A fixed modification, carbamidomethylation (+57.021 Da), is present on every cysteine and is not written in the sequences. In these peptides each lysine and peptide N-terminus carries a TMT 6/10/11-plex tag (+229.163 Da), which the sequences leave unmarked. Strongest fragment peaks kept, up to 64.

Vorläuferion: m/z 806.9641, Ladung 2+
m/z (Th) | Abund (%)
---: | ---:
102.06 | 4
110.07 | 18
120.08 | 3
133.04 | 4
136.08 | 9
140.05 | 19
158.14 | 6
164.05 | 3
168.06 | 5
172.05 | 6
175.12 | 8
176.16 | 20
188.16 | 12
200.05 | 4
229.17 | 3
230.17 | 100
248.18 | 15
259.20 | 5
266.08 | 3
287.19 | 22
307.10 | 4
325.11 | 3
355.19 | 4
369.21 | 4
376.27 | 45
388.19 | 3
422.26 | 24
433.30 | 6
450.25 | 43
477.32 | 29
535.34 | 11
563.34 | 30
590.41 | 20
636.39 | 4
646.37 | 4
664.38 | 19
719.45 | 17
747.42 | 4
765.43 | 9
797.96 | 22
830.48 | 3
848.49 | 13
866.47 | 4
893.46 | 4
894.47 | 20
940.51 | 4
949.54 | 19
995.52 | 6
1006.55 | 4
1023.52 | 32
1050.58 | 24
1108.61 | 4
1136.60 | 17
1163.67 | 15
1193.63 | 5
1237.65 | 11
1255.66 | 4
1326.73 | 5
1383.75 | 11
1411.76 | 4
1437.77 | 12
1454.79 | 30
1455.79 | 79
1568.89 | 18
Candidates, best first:
1. GYLTTEELTK 0.99
Precursor mass error: +0.7 ppm
Share of listed intensity explained: 64%
Backbone bonds with an ion: 9 of 9
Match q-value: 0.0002
Organism: Nematostella vectensis
Order taken from the database: none
Marked peaks:
102.06,imm(E)
136.08,imm(Y)
230.17,tag ion
259.20,a1
287.19,b1
376.27,y1
422.26,a2
450.25,b2
477.32,y2
535.34,a3
563.34,b3
590.41,y3
636.39,a4
646.37,b4-18
664.38,b4
719.45,y4
747.42,b5-18
765.43,b5
797.96,p-18^2+
830.48,y5-18
848.49,y5
866.47,a6
894.47,b6
949.54,y6
995.52,a7
1023.52,b7
1050.58,y7
1108.61,a8
1136.60,b8
1163.67,y8
1237.65,b9
1326.73,y9

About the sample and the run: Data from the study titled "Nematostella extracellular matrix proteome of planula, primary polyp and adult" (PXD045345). In terms of species, the sample is from Nematostella vectensis. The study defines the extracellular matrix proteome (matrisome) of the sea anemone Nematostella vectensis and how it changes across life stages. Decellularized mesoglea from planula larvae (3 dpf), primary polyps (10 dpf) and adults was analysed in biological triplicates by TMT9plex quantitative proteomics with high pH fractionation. Sample conditions: material: decellularized mesoglea (extracellular matrix). The protease here was trypsin. Measurements were performed with Q Exactive as the instrument.